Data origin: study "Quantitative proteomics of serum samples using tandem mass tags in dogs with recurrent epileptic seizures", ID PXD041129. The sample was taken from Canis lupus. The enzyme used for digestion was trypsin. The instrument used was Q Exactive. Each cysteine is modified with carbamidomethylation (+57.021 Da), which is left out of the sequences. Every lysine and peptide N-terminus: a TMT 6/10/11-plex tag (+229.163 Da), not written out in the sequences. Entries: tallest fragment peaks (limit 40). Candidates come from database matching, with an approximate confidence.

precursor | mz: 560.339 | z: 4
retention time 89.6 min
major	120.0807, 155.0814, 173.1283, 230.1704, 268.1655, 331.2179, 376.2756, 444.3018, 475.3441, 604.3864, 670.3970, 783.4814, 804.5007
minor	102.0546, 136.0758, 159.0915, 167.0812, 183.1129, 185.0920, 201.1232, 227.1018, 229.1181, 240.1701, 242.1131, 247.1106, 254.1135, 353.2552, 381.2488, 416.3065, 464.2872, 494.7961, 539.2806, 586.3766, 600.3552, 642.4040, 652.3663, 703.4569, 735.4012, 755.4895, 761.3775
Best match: TIPELPSSPGLITVEVK, probability 99%
Modified residues: only the fixed ones
Explained intensity: 84%
Bond coverage: 9 of 16
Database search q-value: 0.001
Measured neutral mass: 2237.327 Da
Peptide ends: one end was not made by the enzyme
Order not fixed by the main ion series: P3-E4, P6-I12
Peaks accounted for: 102.0546 imm. E, 155.0814 internal PG, 167.0812 internal PS-H2O, 173.1283 internal TV-CO, 183.1129 internal TV-H2O, 185.0920 internal PS, 201.1232 internal TV, 227.1018 internal PE, 229.1181 internal VE, 230.1704 tag ion, 242.1131 internal SPG, 268.1655 internal PGL, 331.2179 b1, 376.2756 y1, 381.2488 internal PGLI, 416.3065 a2, 444.3018 b2, 475.3441 y2, 539.2806 internal PSSPGL, 586.3766 y3-H2O, 604.3864 y3, 642.4040 a4, 670.3970 b4, 703.4569 y4, 755.4895 a5, 783.4814 b5, 804.5007 y5